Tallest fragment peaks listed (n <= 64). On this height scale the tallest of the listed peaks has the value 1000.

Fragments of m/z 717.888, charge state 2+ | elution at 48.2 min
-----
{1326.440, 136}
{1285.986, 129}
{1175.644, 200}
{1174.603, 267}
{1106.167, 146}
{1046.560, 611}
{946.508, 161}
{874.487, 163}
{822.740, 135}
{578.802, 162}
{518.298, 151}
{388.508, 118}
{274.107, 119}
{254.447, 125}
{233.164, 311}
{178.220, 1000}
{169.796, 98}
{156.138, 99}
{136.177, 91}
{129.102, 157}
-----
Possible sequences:
* FLQTAK[GG]NITER, 90%
PTMs: a diglycine remnant of ubiquitin on K6
Chemical formula: C62H103N19O20
Calculated monoisotopic mass: 1433.7627 Da
Share of listed intensity explained: 38%
Bond coverage: 4 of 10
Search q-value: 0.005
From protein: E3 ubiquitin-protein ligase Midline-1 (MID1, O15344)
Precursor neutral mass: 1433.761 Da
Fragment annotation:
-----
{1326.440, 136} ?
{1285.986, 129} ?
{1175.644, 200} ?
{1174.603, 267} y(9)
{1106.167, 146} ?
{1046.560, 611} y(8)
{946.508, 161} ?
{874.487, 163} y(6)
{822.740, 135} ?
{578.802, 162} y(9)-H2O 2+
{518.298, 151} y(4)
{388.508, 118} ?
{274.107, 119} ?
{254.447, 125} ?
{233.164, 311} a(2)
{178.220, 1000} ?
{169.796, 98} ?
{156.138, 99} ?
{136.177, 91} ?
{129.102, 157} ?
-----

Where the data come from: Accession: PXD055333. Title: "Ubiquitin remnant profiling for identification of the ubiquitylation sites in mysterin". The biological material was derived from Homo sapiens. Recorded for this sample: strain: HEK293T; material: cells; genotype: mysterin RING finger mutant (H4014N) overexpression; extract: K-ε-GG ubiquitin remnant peptide enrichment. Digestion: trypsin. These are HCD spectra acquired on Orbitrap Fusion Lumos.